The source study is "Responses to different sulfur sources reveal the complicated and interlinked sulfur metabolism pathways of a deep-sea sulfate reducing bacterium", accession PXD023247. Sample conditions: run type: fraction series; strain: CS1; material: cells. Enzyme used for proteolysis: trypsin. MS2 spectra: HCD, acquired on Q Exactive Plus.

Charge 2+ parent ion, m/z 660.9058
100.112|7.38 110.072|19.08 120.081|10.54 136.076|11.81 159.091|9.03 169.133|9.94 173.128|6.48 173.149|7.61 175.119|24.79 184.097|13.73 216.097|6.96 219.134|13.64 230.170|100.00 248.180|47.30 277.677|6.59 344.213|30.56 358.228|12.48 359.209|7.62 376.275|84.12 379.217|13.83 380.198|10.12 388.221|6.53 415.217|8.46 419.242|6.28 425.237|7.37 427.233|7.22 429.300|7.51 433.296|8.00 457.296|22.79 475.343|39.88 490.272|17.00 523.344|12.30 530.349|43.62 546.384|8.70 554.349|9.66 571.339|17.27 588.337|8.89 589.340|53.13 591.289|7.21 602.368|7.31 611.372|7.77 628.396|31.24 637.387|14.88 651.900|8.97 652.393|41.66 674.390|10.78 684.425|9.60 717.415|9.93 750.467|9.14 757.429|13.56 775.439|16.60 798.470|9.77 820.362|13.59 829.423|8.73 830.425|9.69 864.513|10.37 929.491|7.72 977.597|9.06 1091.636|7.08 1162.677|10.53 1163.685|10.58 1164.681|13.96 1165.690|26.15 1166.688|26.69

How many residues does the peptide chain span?
It has 7 residues.

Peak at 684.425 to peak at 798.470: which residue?
It works out to 114.045, which fits asparagine (N) (residue mass 114.043).

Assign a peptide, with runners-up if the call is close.
[TMT6plex]-NLNINFK[TMT6plex] (confidence 0.99)

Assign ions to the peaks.
376.275	y1+
523.344	y2+
637.387	y3+
750.467	y4+
864.513	y5+
977.597	y6+
344.213	b1+
457.296	b2+
571.339	b3+
684.425	b4+
798.470	b5+
429.300	a2+
651.900	p-H2O++
652.393	p-NH3++
120.081	imm F
230.170	cleaved tag